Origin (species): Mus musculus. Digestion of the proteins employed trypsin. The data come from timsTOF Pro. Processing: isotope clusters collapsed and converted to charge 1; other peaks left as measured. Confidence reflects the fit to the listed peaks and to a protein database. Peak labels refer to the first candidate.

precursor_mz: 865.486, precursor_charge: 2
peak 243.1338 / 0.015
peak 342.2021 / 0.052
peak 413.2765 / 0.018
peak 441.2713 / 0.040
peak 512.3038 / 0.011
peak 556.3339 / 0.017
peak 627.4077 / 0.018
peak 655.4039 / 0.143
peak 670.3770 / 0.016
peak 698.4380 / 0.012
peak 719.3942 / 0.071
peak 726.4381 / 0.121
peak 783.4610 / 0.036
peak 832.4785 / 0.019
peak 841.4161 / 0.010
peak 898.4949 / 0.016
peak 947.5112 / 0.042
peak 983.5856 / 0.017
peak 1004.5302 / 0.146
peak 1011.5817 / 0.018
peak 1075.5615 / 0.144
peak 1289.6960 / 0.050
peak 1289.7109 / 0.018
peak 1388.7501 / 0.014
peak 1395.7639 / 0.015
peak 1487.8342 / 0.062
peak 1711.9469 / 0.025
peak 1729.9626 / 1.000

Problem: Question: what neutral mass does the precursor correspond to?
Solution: 1728.957 Da, where the mass equals 2 times (m/z − 1.00728).

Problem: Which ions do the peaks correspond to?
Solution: y7 = 719.3942, y8 +L = 832.4785, y9 +D = 947.5112, y10 +G = 1004.5302, y11 +A = 1075.5615, y12 +K(+86.04) = 1289.6960, y13 +V = 1388.7501, y14 +V = 1487.8342, b2 +IE = 243.1338, b3 +V = 342.2021, b4 +V = 441.2713, b5 +K(+86.04) = 655.4039, b6 +A = 726.4381, b7 +G = 783.4610, b8 +D = 898.4949, b9 +L = 1011.5817, b13 = 1395.7639, a4 = 413.2765, a5 = 627.4077, p = 1729.9626

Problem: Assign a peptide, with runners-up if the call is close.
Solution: IEVVK(+86.04)AGDLGVDLTSK
ID confidence: high
Other possibilities: none in contention

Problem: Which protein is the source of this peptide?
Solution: Electron transfer flavoprotein subunit beta (Etfb, Q9DCW4), residues 206 to 221.

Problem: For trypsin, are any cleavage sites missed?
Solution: None were missed.

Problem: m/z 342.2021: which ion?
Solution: The signal at m/z 342.2021 is annotated b3: the first 3 residues (IEV), charge 1+.